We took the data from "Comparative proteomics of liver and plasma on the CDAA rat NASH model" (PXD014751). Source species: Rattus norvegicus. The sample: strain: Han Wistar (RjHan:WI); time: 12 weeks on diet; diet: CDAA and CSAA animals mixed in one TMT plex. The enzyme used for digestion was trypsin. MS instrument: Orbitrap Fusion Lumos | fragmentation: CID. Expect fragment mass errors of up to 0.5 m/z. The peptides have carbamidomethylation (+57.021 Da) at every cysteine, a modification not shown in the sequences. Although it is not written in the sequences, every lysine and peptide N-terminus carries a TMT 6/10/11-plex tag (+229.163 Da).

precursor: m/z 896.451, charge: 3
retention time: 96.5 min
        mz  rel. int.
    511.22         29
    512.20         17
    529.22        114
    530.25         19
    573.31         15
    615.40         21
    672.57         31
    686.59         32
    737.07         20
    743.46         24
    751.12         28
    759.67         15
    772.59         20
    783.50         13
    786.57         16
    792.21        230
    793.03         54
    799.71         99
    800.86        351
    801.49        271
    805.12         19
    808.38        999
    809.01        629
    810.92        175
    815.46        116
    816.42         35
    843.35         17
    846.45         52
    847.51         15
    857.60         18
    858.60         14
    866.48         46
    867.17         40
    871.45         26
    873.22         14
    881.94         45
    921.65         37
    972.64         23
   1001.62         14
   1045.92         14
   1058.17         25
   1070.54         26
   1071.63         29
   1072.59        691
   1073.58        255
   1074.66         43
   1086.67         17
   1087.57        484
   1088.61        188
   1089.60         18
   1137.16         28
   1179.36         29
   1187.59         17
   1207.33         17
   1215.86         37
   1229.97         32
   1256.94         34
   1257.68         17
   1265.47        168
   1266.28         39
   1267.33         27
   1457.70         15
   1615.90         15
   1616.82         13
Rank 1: TNQGLQTDQREDPECAKPAA (confidence 99%)
Elemental formula: C105[13C]8H185N31[15N]2O40S
Calculated mass: 2686.3386 Da
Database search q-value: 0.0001
From protein: Complement C3 (C3, P01026)
Residues: 647-666
Measured neutral mass: 2686.331 Da
Cleavage: one end was not made by the enzyme
Stretches of unproven order: N2-Q3, G4-L5, Q9-E11, P13-E14, C15-A16, P18-A20
Fragment assignments: y4 615.40; b5 743.46; b11++ 751.12; y12-H2O++ 792.21; b12-H2O++ 799.71; y12++ 800.86; b12++ 808.38; b17+++ 810.92; y6 846.45; y6 isotope 847.51; b6 871.45; b14++ 921.65; b7 972.64; y17++ 1058.17; b8-NH3 1070.54; y8 1072.59; y8 isotope 1073.58; b8 1087.57; b8 isotope 1088.61; y19++ 1179.36